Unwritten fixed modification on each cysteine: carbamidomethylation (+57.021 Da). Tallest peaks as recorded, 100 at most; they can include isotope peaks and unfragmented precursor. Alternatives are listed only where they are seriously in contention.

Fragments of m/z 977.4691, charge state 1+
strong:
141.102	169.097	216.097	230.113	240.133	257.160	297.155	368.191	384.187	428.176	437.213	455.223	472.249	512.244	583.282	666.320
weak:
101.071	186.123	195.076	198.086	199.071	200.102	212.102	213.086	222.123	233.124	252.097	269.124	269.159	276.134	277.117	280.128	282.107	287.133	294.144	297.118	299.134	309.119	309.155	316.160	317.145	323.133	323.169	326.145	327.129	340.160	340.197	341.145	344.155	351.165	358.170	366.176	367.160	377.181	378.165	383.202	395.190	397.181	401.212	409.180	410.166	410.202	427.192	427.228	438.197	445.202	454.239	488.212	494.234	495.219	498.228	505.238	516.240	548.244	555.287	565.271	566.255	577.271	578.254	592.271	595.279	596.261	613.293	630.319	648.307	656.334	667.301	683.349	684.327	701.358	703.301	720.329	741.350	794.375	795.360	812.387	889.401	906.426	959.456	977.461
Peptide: APAQSQTQF
Confidence: 0.99
Alternatives: -
Mods: none | Chemical formula: C42H64N12O15 | Theoretical neutral mass: 976.4614 Da | Mass error: +0.4 ppm | Explained intensity: 59% | Cleavages seen: 8 of 8 | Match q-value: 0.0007 | Protein match: Zyxin (ZYX, Q15942) | Position in protein: 214-222 | Order not fixed by the main ion series: none
Peak identities: 297.155 = internal PAQ | 368.191 = b4+ | 169.097 = b2+ | 141.102 = a2+ | 240.133 = b3+ | 384.187 = internal PAQS | 455.223 = b5+ | 583.282 = b6+ | 512.244 = internal PAQSQ | 437.213 = b5-H2O+ | 666.320 = b7-H2O+ | 977.461 = prec+ | 101.071 = immonium Q | 684.327 = b7+ | 340.197 = a4+ | 351.165 = b4-NH3+ | 565.271 = b6-H2O+ | 344.155 = internal QSQ | 613.293 = internal PAQSQT | 276.134 = y2-H2O+ | 269.124 = internal AQS-H2O | 299.134 = internal SQT-H2O | 445.202 = internal QSQT | 812.387 = b8+ | 395.190 = y3+ | 906.426 = y8+ | 287.133 = internal AQS | 294.144 = y2+ | 889.401 = y8-NH3+ | 326.145 = internal QSQ-H2O | 317.145 = internal SQT | 427.228 = a5+ | 720.329 = y6-H2O+ | 795.360 = b8-NH3+ | 592.271 = y5-H2O+ | 505.238 = y4-H2O+ | 566.255 = b6-NH3+ | 438.197 = b5-NH3+ | 656.334 = a7+ | 555.287 = a6+ | 340.160 = internal QTQ-H2O | 667.301 = b7-NH3+ | 794.375 = b8-H2O+ | 959.456 = prec-H2O+ | 377.181 = y3-H2O+ | 358.170 = internal QTQ

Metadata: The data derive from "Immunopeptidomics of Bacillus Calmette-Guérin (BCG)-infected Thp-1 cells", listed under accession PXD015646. Sample conditions: organism: Homo sapiens infected with Mycobacterium bovis BCG; strain: THP-1; material: macrophage-like cells (PMA-differentiated); treatment: infection with BCG-GFP; extract: HLA class I-bound peptides (W6/32 immunoprecipitation); fraction: pooled odd HPLC fractions. No protease digestion was performed before the peptides were measured. Spectrometer: Orbitrap Fusion Lumos.